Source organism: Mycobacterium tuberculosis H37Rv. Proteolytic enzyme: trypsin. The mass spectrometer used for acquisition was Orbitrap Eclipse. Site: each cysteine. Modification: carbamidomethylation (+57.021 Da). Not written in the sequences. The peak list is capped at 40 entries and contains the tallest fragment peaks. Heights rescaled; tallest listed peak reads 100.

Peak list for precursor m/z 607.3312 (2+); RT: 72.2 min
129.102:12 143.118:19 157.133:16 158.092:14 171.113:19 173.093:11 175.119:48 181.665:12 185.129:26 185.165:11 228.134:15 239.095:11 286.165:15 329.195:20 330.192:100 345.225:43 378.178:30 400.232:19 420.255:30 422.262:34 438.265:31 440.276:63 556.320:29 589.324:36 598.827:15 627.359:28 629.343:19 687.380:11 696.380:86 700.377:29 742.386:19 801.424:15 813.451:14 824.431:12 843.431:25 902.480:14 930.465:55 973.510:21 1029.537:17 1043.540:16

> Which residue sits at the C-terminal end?
Arginine [R].

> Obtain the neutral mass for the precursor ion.
In daltons, 1212.648, from (m/z − 1.00728) × 2.

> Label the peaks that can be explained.
175.12 y1; 329.20 y3; 400.23 y4; 556.32 y6; 627.36 y7; 742.39 y8; 843.43 y9; 930.47 y10; 1043.54 y11; 171.11 b2; 158.09 y1-NH3; 143.12 a2; 228.13 AGV internal

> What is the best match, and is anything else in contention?
VALSTDAGVAPGR - 0.99

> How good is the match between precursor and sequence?
m/z (calc) = 607.3304; error = +1.3 ppm.